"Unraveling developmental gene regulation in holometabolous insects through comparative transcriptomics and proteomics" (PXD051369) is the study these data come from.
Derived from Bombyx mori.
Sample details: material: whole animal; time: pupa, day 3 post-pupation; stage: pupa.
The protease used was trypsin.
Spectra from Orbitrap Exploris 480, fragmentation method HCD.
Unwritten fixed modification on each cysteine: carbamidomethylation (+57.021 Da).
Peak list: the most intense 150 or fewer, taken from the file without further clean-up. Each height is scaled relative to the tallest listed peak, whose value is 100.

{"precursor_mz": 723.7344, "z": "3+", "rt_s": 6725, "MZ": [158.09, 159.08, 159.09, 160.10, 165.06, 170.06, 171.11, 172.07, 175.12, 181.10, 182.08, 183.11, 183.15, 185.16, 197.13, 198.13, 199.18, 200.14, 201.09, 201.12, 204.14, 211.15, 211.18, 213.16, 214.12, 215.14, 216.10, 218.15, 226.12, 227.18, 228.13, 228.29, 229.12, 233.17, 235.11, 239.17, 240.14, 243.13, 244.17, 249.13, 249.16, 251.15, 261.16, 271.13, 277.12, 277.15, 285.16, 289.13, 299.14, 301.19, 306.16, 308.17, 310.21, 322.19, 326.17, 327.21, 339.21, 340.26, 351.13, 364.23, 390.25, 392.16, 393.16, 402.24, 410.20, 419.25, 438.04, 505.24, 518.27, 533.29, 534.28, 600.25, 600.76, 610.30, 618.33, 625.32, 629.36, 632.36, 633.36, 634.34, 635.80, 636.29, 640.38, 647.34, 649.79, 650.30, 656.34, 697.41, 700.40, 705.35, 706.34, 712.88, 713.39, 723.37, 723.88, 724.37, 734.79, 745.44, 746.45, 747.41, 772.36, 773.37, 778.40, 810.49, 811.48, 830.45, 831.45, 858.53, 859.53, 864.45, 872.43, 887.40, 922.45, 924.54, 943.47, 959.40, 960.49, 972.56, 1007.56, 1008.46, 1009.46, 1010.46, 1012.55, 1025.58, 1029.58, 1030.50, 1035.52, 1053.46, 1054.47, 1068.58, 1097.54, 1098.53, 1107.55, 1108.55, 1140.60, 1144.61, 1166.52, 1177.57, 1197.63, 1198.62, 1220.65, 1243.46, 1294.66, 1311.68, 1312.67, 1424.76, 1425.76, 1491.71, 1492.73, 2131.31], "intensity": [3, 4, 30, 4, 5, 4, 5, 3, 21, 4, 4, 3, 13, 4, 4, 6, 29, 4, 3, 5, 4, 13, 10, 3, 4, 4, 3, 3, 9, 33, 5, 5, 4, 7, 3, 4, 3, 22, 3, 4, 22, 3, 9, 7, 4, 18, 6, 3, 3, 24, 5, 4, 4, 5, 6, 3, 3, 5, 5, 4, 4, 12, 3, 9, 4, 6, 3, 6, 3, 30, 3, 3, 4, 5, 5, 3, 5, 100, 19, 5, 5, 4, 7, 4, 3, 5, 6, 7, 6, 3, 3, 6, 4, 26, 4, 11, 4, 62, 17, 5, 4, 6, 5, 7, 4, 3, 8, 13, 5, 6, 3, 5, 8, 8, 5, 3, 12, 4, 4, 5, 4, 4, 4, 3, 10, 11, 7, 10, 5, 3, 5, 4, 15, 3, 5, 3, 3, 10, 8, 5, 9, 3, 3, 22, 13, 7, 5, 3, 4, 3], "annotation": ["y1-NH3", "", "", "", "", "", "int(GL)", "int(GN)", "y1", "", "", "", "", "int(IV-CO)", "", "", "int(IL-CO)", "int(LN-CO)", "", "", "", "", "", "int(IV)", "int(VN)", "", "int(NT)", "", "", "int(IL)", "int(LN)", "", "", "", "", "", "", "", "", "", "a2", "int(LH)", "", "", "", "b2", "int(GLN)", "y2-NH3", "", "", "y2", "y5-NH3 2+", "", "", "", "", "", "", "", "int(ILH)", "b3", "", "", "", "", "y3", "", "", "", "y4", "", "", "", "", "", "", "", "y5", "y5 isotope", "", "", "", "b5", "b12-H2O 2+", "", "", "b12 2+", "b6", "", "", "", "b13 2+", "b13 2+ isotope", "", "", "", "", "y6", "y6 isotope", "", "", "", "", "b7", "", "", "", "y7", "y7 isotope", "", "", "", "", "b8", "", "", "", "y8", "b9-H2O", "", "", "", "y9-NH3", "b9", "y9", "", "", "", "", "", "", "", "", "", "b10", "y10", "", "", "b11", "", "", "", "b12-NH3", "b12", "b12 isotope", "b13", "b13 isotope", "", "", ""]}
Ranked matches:
1. LYILHGLNTDGNLIVNLMR (confident)
Modified residues: none; Monoisotopic mass: 2168.1776 Da; Precursor mass error: +1.7 ppm; Explained intensity: 49%; Bond coverage: 16 of 18; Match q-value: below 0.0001; Organism: Bombyx mori; Precursor neutral mass: 2168.181 Da; Order not shown by the fragments: L1-Y2, L4-H5